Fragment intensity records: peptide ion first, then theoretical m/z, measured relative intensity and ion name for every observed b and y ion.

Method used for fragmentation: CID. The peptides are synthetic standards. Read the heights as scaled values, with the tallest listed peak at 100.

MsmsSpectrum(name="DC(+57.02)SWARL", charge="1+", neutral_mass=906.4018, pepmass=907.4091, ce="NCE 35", ms2=[(545.319, 1, "y4"), (620.213, 2, "b5"), (632.352, 2, "y5"), (776.314, 10, "b6"), (792.382, 100, "y6")])

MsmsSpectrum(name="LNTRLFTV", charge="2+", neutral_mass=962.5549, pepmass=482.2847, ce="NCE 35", ms2=[(219.134, 58, "y2"), (228.134, 20, "b2"), (329.182, 5, "b3"), (366.202, 14, "y3"), (368.721, 7, "y6++"), (373.221, 4, "b6++"), (423.745, 81, "b7++"), (425.743, 4, "y7++"), (598.367, 25, "b5"), (635.388, 10, "y5"), (736.435, 48, "y6"), (745.436, 100, "b6"), (846.483, 38, "b7"), (850.478, 10, "y7")])

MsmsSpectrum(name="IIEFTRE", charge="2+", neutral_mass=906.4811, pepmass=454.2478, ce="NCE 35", ms2=[(148.060, 2, "y1"), (227.175, 33, "b2"), (304.162, 2, "y2"), (341.164, 2, "y5++"), (356.218, 10, "b3"), (380.721, 5, "b6++"), (397.706, 5, "y6++"), (405.209, 5, "y3"), (503.286, 2, "b4"), (552.278, 18, "y4"), (681.320, 100, "y5"), (760.435, 4, "b6"), (794.404, 4, "y6")])

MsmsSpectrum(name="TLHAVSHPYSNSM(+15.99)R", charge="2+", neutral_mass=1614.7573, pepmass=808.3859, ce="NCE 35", ms2=[(322.154, 2, "y2"), (352.198, 16, "b3"), (409.186, 2, "y3"), (423.235, 21, "b4"), (504.222, 14, "y8++"), (522.303, 30, "b5"), (523.229, 5, "y4"), (547.738, 2, "y9++"), (597.272, 2, "y10++"), (609.336, 20, "b6"), (610.261, 12, "y5"), (632.791, 5, "y11++"), (647.812, 3, "b12++"), (701.320, 63, "y12++"), (746.394, 51, "b7"), (757.862, 9, "y13++"), (773.325, 9, "y6"), (843.447, 1, "b8"), (870.377, 100, "y7"), (1006.510, 8, "b9"), (1007.436, 37, "y8"), (1093.542, 3, "b10"), (1094.468, 61, "y9"), (1193.537, 22, "y10"), (1207.585, 3, "b11"), (1264.574, 16, "y11"), (1294.617, 1, "b12"), (1441.653, 1, "b13")])

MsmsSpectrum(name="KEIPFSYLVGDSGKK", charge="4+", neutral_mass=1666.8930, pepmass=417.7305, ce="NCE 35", ms2=[(147.113, 5, "y1"), (210.134, 22, "y4++"), (230.798, 2, "y7+++"), (234.644, 1, "b4++"), (258.145, 1, "b2"), (267.648, 1, "y5++"), (268.492, 10, "y8+++"), (296.158, 21, "y6++"), (308.179, 7, "b5++"), (322.847, 32, "y9+++"), (332.229, 5, "y3"), (345.693, 78, "y7++"), (351.695, 55, "b6++"), (371.229, 20, "b3"), (400.880, 1, "y11+++"), (402.235, 100, "y8++"), (419.261, 1, "y4"), (433.226, 15, "b7++"), (468.282, 34, "b4"), (483.766, 37, "y9++"), (489.768, 16, "b8++"), (507.936, 4, "b14+++"), (513.940, 2, "y14+++"), (527.282, 77, "y10++"), (534.288, 1, "y5"), (539.303, 11, "b9++"), (591.310, 11, "y6"), (600.817, 4, "y11++"), (615.350, 18, "b5"), (649.343, 1, "y12++"), (690.378, 2, "y7"), (702.382, 11, "b6"), (865.445, 6, "b7")])

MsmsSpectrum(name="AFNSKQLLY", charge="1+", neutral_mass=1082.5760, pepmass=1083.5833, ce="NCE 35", ms2=[(420.188, 4, "b4"), (548.283, 5, "b5"), (664.403, 2, "y5"), (676.341, 15, "b6"), (751.435, 2, "y6"), (789.425, 29, "b7"), (865.478, 2, "y7"), (902.509, 100, "b8")])

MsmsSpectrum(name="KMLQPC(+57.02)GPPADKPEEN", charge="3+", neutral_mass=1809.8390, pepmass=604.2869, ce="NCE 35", ms2=[(373.227, 3, "b3"), (408.199, 3, "b7++"), (450.209, 3, "y8++"), (456.725, 11, "b8++"), (488.199, 2, "y4"), (498.735, 23, "y9++"), (501.285, 21, "b4"), (505.252, 2, "b9++"), (527.246, 10, "y10++"), (540.770, 8, "b10++"), (616.294, 2, "y5"), (655.788, 100, "y12++"), (662.331, 1, "b12++"), (710.857, 2, "b13++"), (719.817, 7, "y13++"), (731.321, 8, "y6"), (758.369, 5, "b6"), (775.379, 7, "b14++"), (776.359, 3, "y14++"), (802.358, 4, "y7"), (815.390, 20, "b7"), (839.900, 28, "b15++"), (841.879, 1, "y15++"), (899.411, 23, "y8"), (912.443, 1, "b8"), (996.463, 2, "y9"), (1053.485, 2, "y10")])

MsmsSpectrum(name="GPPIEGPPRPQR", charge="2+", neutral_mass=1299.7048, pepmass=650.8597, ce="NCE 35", ms2=[(252.134, 4, "b3"), (365.218, 5, "b4"), (375.722, 5, "y6++"), (400.230, 22, "y3"), (404.233, 100, "y7++"), (451.248, 4, "b9++"), (468.754, 8, "y8++"), (494.261, 24, "b5"), (499.775, 2, "b10++"), (525.296, 2, "y9++"), (551.282, 7, "b6"), (556.331, 3, "y4"), (563.804, 3, "b11++"), (573.823, 37, "y10++"), (622.349, 13, "y11++"), (745.388, 1, "b8"), (750.437, 12, "y6"), (807.458, 48, "y7"), (901.489, 24, "b9"), (936.501, 4, "y8"), (998.542, 3, "b10"), (1049.585, 7, "y9"), (1126.600, 21, "b11"), (1146.638, 5, "y10")])